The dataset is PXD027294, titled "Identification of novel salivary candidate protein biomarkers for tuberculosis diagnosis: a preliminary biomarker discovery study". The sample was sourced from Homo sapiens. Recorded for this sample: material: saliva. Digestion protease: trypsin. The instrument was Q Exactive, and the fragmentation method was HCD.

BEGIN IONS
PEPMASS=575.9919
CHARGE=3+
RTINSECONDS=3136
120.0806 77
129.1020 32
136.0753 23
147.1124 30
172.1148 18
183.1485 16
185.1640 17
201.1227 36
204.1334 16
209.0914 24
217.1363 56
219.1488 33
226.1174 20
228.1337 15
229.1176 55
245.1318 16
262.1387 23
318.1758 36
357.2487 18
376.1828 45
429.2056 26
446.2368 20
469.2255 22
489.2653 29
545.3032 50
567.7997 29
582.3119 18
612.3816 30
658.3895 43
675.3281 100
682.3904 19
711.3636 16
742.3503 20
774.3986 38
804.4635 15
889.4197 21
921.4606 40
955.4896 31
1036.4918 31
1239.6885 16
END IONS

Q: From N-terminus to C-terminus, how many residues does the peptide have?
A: Residues: 15.

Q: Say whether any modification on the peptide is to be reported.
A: The answer is no.

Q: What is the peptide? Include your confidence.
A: MLNKPIEEIIVQNGK 0.99

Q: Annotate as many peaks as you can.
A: 217.1363 = a2 | 545.3032 = y5 | 658.3895 = y6 | 318.1758 = y3 | 129.1020 = y1-H2O | 955.4896 = b8 | 147.1124 = y1 | 429.2056 = y4-NH3 | 469.2255 = int. PIEE | 446.2368 = y4 | 582.3119 = int. PIEEI | 245.1318 = b2 | 204.1334 = y2 | 1239.6885 = y11

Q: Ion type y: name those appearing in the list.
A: y1, y2, y3, y4, y5, y6 and y11.